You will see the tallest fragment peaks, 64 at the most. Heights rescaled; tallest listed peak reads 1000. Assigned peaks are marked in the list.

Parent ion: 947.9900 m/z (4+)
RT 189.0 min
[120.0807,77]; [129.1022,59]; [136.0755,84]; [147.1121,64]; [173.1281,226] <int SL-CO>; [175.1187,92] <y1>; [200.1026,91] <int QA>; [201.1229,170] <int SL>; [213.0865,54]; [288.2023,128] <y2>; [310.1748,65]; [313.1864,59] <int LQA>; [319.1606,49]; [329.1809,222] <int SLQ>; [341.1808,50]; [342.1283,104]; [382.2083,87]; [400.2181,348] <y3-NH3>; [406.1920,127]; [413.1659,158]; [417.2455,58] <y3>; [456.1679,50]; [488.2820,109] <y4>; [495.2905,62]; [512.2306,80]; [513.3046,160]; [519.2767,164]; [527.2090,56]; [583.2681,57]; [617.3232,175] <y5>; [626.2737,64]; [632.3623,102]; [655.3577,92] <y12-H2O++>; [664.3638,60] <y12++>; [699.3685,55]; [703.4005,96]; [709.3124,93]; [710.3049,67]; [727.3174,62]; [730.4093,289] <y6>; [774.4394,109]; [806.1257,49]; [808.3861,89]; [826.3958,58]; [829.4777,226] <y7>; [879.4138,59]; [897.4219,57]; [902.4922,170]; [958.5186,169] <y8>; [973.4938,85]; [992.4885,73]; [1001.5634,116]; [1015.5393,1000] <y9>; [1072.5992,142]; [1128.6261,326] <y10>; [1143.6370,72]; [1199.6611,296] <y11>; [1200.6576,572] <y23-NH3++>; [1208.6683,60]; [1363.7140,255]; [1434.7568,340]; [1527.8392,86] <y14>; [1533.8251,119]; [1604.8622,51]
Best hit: [Acetyl]-LDSAELAAELGMEHQAVVGAVKSLQALGEVIEAELR (fairly confident)
Modifications: acetylation on the N-terminus
Elemental formula: C164H274N44O56S
Calculated monoisotopic mass: 3787.9666 Da
Precursor error: -9.4 ppm
Intensity explained: 54%
Cleavages seen: 13 of 35
Taxon: Homo sapiens
Stretches of unproven order: L1-K22, S23-L24

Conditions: The sample material stems from Homo sapiens. Fragmented by HCD.